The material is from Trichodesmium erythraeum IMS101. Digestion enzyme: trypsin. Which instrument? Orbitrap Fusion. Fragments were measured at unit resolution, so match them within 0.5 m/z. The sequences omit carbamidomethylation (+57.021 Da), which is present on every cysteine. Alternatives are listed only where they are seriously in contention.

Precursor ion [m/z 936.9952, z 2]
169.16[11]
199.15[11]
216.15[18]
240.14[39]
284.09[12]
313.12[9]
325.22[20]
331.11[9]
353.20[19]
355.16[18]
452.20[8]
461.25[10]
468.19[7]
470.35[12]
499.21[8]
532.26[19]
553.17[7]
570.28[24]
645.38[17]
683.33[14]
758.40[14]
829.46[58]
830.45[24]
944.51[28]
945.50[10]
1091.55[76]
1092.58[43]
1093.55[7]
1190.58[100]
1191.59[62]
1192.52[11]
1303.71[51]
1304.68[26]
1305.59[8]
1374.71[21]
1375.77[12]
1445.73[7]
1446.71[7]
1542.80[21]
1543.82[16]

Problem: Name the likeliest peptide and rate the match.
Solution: NTDPAAIVFDAILAAQSR - 99%

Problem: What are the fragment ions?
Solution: [(461.25, "y4"), (532.26, "y5"), (645.38, "y6"), (758.40, "y7"), (829.46, "y8"), (944.51, "y9"), (1091.55, "y10"), (1190.58, "y11"), (1303.71, "y12"), (1374.71, "y13"), (1445.73, "y14"), (1542.80, "y15"), (216.15, "b2"), (331.11, "b3"), (499.21, "b5"), (570.28, "b6"), (683.33, "b7"), (199.15, "b2-NH3"), (313.12, "b3-H2O"), (553.17, "b6-NH3"), (830.45, "y8 isotope"), (945.50, "y9 isotope"), (1092.58, "y10 isotope"), (1191.59, "y11 isotope"), (1304.68, "y12 isotope"), (1375.77, "y13 isotope"), (1446.71, "y14 isotope"), (1543.82, "y15 isotope")]

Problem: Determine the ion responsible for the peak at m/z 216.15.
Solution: Ion b2 is the peak at m/z 216.15: the first 2 residues (NT), charge 1+.

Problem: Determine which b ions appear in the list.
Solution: b2, b3, b5, b6 and b7.